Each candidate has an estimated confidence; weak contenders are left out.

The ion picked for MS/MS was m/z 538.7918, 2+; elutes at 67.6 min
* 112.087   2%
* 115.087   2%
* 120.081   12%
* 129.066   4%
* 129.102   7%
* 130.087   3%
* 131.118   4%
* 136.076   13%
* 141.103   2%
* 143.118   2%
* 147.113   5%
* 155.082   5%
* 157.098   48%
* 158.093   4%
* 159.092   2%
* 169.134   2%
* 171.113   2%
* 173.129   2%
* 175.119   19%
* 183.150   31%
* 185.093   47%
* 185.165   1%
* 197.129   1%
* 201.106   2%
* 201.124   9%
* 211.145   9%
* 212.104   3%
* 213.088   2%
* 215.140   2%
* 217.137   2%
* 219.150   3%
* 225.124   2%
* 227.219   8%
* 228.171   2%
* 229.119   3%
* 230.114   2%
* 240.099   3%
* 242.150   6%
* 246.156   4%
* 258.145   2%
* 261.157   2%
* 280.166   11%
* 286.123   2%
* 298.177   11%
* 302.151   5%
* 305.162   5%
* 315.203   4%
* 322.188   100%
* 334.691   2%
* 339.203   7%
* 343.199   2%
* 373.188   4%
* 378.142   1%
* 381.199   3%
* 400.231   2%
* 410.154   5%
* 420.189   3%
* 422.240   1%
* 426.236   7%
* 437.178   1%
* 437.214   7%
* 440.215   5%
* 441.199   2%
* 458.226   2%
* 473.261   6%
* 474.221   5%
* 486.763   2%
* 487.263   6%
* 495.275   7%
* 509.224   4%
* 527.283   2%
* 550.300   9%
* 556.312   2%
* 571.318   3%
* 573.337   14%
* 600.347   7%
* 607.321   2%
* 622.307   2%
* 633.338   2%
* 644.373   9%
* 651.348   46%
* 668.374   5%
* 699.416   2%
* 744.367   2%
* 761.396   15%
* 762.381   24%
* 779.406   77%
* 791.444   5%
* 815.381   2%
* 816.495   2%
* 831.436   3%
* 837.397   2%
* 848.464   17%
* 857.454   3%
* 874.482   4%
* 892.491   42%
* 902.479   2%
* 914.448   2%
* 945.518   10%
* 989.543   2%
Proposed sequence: SPIQTLDFR
Conf.: secure
Mods: none
Formula: C48H77N13O15
Theoretical neutral mass: 1075.5662 Da
Precursor mass error: +2.6 ppm
Backbone bonds with an ion: 8 of 8
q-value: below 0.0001
Protein match: Carboxypeptidase D, b (cpdb, E7FFQ7)
Location: 422-430
Species: Danio rerio
Precursor neutral mass: 1075.569 Da
Peak annotations: 175.119 -> y1 +R | 322.188 -> y2 +F | 437.214 -> y3 +D | 550.300 -> y4 +L | 651.348 -> y5 +T | 779.406 -> y6 +Q | 892.491 -> y7 +I | 989.543 -> y8 +P | 495.275 -> y8^2 | 185.093 -> b2 +SP | 298.177 -> b3 +I | 426.236 -> b4 +Q | 527.283 -> b5 +T | 158.093 -> y1-NH3 | 305.162 -> y2-NH3 | 420.189 -> y3-NH3 | 633.338 -> y5-H2O | 761.396 -> y6-H2O | 762.381 -> y6-NH3 | 381.199 -> y6-H2O^2 | 874.482 -> y7-H2O | 486.763 -> y8-NH3^2 | 280.166 -> b3-H2O | 157.098 -> a2 | 183.150 -> internal-PI-CO | 197.129 -> internal-TL-H2O | 201.124 -> internal-LD-CO | 211.145 -> internal-PI | 212.104 -> internal-QT-H2O | 215.140 -> internal-TL | 229.119 -> internal-LD | 230.114 -> internal-QT | 242.150 -> internal-IQ | 339.203 -> internal-PIQ | 343.199 -> internal-IQT | 458.226 -> internal-QTLD | 112.087 -> R-NH3 immonium | 120.081 -> F immonium

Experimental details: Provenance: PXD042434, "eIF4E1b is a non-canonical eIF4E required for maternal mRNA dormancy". The analysed material came from Danio rerio. Proteins were digested with trypsin. Fragmentation method: HCD.